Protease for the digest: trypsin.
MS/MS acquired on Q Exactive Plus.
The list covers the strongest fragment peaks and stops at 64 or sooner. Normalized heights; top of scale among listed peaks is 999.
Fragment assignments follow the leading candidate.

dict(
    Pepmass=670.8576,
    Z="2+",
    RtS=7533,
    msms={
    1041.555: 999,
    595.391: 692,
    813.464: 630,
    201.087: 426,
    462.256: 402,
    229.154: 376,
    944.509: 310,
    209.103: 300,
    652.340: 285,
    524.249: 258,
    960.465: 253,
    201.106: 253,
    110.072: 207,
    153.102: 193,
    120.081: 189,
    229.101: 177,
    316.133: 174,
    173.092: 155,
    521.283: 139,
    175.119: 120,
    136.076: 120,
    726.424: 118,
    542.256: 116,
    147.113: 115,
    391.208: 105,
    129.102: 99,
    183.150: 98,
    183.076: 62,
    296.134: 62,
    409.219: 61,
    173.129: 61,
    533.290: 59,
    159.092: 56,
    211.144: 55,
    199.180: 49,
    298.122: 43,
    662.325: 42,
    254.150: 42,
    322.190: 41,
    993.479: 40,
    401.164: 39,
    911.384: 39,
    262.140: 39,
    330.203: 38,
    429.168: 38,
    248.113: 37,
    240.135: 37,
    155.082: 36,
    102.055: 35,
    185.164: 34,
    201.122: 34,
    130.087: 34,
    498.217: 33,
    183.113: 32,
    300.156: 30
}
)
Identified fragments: 175.119 is y1, 595.391 is y5, 726.424 is y6, 813.464 is y7, 944.509 is y8, 1041.555 is y9, 521.283 is y9 2+, 201.087 is b2, 300.156 is b3, 183.076 is b2-H2O, 102.055 is a1, 173.092 is a2, 183.150 is int. PI-CO, 201.106 is int. PM-CO, 211.144 is int. PI, 229.101 is int. PM, 298.122 is int. PMS-H2O, 316.133 is int. PMS
Peptide call: EAVPMSMPPILR
Match confidence: confident
Formula: C59H101N15O16S2; Error: +1.1 ppm; Intensity explained: 53%; Bond coverage: 7 of 11; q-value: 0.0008; Neutral mass: 1339.701 Da; Specificity: one end was not made by the enzyme; Order not fixed by the main ion series: E1-A2, P8-L11